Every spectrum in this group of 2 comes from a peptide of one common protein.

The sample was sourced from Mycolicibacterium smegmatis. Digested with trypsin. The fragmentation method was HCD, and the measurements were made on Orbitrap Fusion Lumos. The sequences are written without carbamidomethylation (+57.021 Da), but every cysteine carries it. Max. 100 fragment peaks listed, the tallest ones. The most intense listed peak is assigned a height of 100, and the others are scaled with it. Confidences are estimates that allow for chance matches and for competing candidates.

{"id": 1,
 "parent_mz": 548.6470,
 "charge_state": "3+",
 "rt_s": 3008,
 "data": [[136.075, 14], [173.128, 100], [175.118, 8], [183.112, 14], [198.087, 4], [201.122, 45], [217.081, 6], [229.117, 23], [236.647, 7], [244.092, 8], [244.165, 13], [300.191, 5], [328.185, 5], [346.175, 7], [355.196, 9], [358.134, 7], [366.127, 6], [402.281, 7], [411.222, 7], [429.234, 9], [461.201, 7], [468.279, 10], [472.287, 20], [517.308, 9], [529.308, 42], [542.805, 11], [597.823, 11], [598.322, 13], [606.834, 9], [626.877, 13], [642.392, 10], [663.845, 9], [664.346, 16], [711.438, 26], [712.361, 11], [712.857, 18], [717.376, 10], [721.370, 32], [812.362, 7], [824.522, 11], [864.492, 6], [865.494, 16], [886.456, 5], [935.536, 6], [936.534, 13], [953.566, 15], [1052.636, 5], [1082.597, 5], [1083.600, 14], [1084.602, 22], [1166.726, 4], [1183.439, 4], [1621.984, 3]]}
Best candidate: LDYSLVELPEKLPK
Posterior probability: 0.99
Assignments: 244.165 -> y2, 711.438 -> y6, 824.522 -> y7, 953.566 -> y8, 1052.636 -> y9, 626.877 -> y11^2, 229.117 -> b2, 936.534 -> y8-17, 468.279 -> y8-18^2, 461.201 -> b4-18, 201.122 -> a2, 355.196 -> PEK internal, 366.127 -> DYS internal, 136.075 -> immonium Y
Apparently also in the isolation window: TVVEVEVDEIGPSLR, 3+, precursor 547.96. Ions: 175.118 -> y1, 300.191 -> b3, 429.234 -> b4, 472.287 -> y4, 529.308 -> y5, 642.392 -> y6, 886.456 -> y8

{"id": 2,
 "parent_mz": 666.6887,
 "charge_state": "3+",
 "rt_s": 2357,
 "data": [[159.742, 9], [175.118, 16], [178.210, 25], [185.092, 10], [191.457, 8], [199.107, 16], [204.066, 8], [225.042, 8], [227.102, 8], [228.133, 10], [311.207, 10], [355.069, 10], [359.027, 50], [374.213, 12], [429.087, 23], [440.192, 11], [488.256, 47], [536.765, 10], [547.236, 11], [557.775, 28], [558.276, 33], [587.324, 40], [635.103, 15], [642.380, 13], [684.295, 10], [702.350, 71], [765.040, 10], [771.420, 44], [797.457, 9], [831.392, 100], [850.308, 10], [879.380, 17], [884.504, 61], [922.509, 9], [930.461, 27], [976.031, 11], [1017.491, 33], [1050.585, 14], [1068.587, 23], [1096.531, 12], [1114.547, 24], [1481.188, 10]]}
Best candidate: SKLIEAELPSVEDVNAQR
Posterior probability: 0.99
Assignments: 175.118 -> y1, 374.213 -> y3, 488.256 -> y4, 587.324 -> y5, 702.350 -> y6, 831.392 -> y7, 930.461 -> y8, 1017.491 -> y9, 1114.547 -> y10, 557.775 -> y10^2, 642.380 -> b6, 771.420 -> b7, 884.504 -> b8, 1068.587 -> b10, 1096.531 -> y10-18, 199.107 -> b2-17, 311.207 -> b3-18, 1050.585 -> b10-18, 185.092 -> PS internal, 558.276 -> y10^2 isotope

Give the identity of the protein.
ATP-dependent RNA helicase DeaD (deaD, A0R2A4).

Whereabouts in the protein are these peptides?
SKLIEAELPSVEDVNAQR (381-398), LDYSLVELPEKLPK (525-538).

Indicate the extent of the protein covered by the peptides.
Coverage: 32 of 581 residues, 6%.